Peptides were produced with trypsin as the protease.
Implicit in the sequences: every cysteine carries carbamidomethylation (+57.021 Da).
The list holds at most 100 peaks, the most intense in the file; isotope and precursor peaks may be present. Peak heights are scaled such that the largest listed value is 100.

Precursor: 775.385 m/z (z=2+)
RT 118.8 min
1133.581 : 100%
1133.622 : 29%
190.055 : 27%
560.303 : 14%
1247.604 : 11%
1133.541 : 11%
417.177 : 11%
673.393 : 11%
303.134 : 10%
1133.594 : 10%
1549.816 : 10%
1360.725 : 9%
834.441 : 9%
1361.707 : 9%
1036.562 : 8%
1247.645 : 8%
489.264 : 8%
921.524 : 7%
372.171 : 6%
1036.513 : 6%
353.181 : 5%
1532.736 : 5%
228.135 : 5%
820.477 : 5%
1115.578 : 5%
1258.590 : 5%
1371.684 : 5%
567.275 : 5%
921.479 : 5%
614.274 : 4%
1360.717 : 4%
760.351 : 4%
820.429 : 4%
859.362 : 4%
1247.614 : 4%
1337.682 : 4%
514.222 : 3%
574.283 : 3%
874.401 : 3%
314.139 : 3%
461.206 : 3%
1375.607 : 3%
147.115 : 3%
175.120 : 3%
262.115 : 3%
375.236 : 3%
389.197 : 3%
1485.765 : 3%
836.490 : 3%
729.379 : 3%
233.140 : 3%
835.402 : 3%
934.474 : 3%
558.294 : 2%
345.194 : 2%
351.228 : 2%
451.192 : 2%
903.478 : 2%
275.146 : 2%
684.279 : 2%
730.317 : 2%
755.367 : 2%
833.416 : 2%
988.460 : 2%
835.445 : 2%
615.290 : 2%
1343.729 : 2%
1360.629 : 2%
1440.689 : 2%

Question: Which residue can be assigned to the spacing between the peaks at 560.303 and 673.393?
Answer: A difference of 113.090 is observed; it matches leucine or isoleucine (L/I), residue mass 113.084.

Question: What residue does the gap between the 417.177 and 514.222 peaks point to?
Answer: Peak-to-peak difference 97.045; matches proline (P), residue mass 97.053.

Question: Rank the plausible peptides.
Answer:
- [Acetyl]-M[Oxidation]INPDTFLADNLK	secure

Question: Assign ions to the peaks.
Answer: y10 1133.581, b1 190.055, y5 560.303, b3 417.177, y6 673.393, b2 303.134, y4 489.264, y9 1036.513, b3-CH4SO 353.181, int IN 228.135, y10-H2O 1115.578, y12 1360.717, b7-H2O 859.362, y11 1247.614, b4 514.222, int PDTFL 574.283, y1 147.115, y10-H2O(2+) 558.294, y8-H2O 903.478, a2 275.146, b6 730.317

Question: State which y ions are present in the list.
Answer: y1, y4, y5, y6, y9, y10, y11 and y12.

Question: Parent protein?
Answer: Vacuolar sorting protein/ubiquitin receptor vps23 (D915_004672, A0A4E0R7K2), residues 1 to 13.

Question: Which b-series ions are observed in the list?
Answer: b1, b2, b3, b4 and b6.